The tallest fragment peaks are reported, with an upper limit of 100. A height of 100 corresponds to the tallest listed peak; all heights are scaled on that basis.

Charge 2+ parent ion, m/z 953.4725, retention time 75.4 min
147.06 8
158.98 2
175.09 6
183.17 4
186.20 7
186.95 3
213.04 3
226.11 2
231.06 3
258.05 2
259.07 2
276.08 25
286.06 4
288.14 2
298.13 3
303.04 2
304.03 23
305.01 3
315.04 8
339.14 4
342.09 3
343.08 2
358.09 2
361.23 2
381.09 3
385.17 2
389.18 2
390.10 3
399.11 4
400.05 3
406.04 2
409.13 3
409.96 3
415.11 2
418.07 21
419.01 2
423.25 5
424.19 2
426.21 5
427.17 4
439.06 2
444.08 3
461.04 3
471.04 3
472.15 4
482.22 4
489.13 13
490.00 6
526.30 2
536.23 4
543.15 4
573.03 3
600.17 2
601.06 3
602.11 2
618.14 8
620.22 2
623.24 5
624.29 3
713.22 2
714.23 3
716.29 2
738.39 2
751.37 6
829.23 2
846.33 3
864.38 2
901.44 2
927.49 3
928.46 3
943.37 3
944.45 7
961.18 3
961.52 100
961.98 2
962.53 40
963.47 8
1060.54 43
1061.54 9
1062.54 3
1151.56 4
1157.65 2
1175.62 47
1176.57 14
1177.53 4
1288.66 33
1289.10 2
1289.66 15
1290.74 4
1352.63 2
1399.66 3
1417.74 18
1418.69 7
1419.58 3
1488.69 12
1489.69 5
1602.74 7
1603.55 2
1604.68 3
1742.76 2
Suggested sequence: (+43.01)-MENAELDVPIQSIFTR (prob. 0.30)
Interpreted peaks:
a1: 147.06
y2-H2O: 258.05
y2-NH3: 259.07
y2 or a2: 276.08
b2-H2O: 286.06
b2: 304.03
a3: 390.10
b3: 418.07
b3 iso1: 419.01
y3: 423.25
a4: 461.04
b4-H2O: 471.04
b4-NH3: 472.15
b4: 489.13
b4 iso1: 490.00
y4: 536.23
b5-H2O: 600.17
b5-NH3: 601.06
b5: 618.14
y5: 623.24
y5 iso1: 624.29
b6-H2O: 713.22
b6-NH3: 714.23
y6: 751.37
b7-NH3: 829.23
y7: 864.38
y8: 961.52
y9: 1060.54
y9 iso1: 1061.54
y10-H2O: 1157.65
y10: 1175.62
y10 iso1: 1176.57
y11: 1288.66
b12-H2O: 1352.63
y12-H2O: 1399.66
y12: 1417.74
y12 iso1: 1418.69
y13: 1488.69
y13 iso1: 1489.69

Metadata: The protease here was trypsin. Fragmentation = HCD. Low-resolution MS/MS; allow 0.5 m/z on fragment masses.